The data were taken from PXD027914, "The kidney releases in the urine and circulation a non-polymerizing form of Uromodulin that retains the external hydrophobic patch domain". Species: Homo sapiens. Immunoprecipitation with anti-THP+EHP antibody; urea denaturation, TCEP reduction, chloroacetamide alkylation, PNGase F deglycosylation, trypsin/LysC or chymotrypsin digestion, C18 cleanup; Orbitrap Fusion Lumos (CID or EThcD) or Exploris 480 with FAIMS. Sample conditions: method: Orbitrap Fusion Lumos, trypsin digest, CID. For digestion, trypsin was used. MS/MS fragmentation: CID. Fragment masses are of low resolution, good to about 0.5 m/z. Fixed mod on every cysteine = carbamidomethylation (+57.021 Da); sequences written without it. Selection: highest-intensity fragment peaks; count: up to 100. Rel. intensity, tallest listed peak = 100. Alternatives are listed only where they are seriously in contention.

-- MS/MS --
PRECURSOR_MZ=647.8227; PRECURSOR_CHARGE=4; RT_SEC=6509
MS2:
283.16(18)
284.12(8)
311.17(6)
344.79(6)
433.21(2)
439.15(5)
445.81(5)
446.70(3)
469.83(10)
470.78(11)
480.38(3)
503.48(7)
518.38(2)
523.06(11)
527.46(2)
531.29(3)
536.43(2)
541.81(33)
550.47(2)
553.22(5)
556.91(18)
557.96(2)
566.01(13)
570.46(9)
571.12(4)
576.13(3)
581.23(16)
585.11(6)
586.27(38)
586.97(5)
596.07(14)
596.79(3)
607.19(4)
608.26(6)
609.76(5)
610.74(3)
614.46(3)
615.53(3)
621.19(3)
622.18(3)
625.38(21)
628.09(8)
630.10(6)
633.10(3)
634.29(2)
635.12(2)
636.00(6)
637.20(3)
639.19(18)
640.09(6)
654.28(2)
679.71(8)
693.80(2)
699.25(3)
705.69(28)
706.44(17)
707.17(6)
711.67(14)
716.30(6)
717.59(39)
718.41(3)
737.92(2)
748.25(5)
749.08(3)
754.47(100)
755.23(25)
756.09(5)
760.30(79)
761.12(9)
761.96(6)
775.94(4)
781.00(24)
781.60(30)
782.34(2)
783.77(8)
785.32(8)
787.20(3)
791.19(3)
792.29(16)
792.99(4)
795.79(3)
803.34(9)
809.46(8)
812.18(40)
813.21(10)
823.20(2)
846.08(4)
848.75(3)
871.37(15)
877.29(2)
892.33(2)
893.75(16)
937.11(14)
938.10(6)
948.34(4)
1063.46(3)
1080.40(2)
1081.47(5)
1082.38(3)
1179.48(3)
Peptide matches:
1. YFQNYSYGGVIQDDHIPFLRR, probability 0.99
PTMs: none
Formula: C120H170N32O33
Theoretical neutral mass: 2587.2608 Da
Precursor mass error: +0.3 ppm
From protein: Glutaminyl-peptide cyclotransferase (QPCT, Q16769)
Location: 293-313
Protein's organism: Homo sapiens
Neutral mass: 2587.262 Da
Residues whose order the peaks leave open: I11-D14, H15-R21
Fragment assignments:
y7^2 469.83
y11^2 705.69
y11^3 470.78
y14^2 812.18
y14^3 541.81
y15^2 893.75
y15^3 596.07
y16^2 937.11
y16^3 625.38
y18^3 717.59
y19^3 760.30
y20^3 809.46
b2 311.17
b3 439.15
b4 553.22
b5 716.30
b6 803.34
b9 1080.40
b10 1179.48
b6-H2O 785.32
b10-H2O^2 581.23
a2 283.16